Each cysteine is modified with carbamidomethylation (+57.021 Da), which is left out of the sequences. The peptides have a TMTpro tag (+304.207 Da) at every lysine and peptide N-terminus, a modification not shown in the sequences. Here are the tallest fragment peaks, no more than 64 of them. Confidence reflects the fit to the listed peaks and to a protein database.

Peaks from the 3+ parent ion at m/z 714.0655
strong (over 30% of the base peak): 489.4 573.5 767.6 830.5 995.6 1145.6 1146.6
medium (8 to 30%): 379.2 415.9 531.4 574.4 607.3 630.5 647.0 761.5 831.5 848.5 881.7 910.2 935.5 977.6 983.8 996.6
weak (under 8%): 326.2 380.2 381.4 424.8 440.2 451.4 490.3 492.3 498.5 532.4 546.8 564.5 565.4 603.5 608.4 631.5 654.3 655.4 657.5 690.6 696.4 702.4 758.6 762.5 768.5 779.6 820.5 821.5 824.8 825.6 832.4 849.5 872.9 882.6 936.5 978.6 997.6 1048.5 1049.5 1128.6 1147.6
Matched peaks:
379.2	y3 +GFR
492.3	y4 +I
607.3	y5 +D
820.5	y7 +NV
935.5	y8 +D
1048.5	y9 +L
1145.6	y10 +P
573.5	y10²⁺
647.0	y11²⁺ +F
690.6	y12²⁺ +S
531.4	b2 +II
630.5	b3 +V
761.5	b4 +M
848.5	b5 +S
995.6	b6 +F
603.5	b8²⁺ +PL
767.6	b11²⁺ +DNV
881.7	b13²⁺ +DI
910.2	b14²⁺ +G
983.8	b15²⁺ +F
1128.6	y10-NH3
830.5	b5-H2O
977.6	b6-H2O
380.2	y3 iso1
532.4	b2 iso1
608.4	y5 iso1
631.5	b3 iso1
762.5	b4 iso1
821.5	y7 iso1
831.5	b5-H2O iso1
849.5	b5 iso1
936.5	y8 iso1
978.6	b6-H2O iso1
996.6	b6 iso1
1049.5	y9 iso1
1146.6	y10 iso1
Proposed peptide: IIVMSFPLDNVDIGFR
Posterior probability: 0.99
Modified residues: only the fixed ones
Chemical formula: C93[13C]7H159N21[15N]2O26S
Precursor error: +1.1 ppm
Intensity explained: 75%
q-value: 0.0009
Taxon: Homo sapiens
Order not shown by the fragments: I1-I2, N10-V11

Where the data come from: The biological material was derived from Homo sapiens. Experimental condition: material: retina (macular punch inferior to fovea); mixed in multiplex: post-mortem interval 12 h and 18 h, 7 donors; fraction: high pH fraction 33% acetonitrile. Digest: trypsin. Fragment spectra were generated by CID and measured on Orbitrap Eclipse. The fragment scans are low resolution (about ±0.5 m/z).